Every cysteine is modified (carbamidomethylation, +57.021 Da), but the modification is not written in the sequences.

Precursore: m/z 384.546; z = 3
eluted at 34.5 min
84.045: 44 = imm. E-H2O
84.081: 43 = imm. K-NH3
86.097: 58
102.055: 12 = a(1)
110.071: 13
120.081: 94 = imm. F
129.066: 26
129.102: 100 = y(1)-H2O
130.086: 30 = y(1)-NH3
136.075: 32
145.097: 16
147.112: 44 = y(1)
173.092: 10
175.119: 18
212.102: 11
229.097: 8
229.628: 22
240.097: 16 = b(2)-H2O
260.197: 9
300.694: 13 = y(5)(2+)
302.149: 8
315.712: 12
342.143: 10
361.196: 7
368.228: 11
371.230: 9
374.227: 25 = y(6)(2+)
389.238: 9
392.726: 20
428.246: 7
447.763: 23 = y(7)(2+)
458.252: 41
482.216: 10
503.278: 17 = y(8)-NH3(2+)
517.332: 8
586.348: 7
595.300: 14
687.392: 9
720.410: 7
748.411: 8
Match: EQFFRPTVK
P(correct): 0.99
Modifications: none
Elemental formula: C54H82N14O14
Calculated monoisotopic mass: 1150.6135 Da
Backbone bonds with an ion: 4 of 8
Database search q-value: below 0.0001
From protein: NADH dehydrogenase [ubiquinone] 1 beta subcomplex subunit 4 (A0A7M6UDG5)
Taxon: Nasonia vitripennis
Residues whose order the peaks leave open: E1-Q2, R5-V8

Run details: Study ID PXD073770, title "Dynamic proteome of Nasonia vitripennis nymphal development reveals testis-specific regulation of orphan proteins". The analysed material came from Nasonia vitripennis. Digestion was done with trypsin. Analysis was carried out on Q Exactive HF.